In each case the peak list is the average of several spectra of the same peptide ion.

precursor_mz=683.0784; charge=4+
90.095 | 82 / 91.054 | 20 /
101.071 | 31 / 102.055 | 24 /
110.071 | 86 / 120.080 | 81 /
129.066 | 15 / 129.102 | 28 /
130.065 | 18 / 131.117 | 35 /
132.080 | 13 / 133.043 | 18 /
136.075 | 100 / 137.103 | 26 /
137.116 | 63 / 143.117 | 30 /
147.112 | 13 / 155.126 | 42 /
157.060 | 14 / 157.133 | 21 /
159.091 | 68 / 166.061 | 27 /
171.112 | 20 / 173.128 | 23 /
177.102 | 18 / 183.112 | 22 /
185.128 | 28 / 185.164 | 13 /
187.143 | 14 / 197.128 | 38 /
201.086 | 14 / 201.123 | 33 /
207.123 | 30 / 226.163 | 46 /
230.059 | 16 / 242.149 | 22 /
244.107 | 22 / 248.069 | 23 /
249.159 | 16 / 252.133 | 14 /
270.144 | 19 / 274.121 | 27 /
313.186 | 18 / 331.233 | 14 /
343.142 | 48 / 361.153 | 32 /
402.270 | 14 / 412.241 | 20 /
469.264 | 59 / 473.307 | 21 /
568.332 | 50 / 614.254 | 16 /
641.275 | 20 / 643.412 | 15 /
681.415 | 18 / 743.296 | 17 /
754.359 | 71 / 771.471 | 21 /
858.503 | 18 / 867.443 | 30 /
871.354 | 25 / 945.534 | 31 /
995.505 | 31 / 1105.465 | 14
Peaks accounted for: 102.06 [imm. E], 110.07 [y(2)++], 133.04 [imm. C(cam)], 136.08 [imm. Y], 159.09 [imm. W], 201.12 [y(2)-H2O+], 274.12 [b(2)+], 343.14 [b(3)-H2O+], 361.15 [b(3)+]
Best candidate: IC[Carbamidomethyl]SIPHPSYHEEQ[Deamidated]LAEYIVGWAK[Deamidated]
Confidence: tentative

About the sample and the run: This one is from Escherichia coli. Fragment ions were generated by HCD.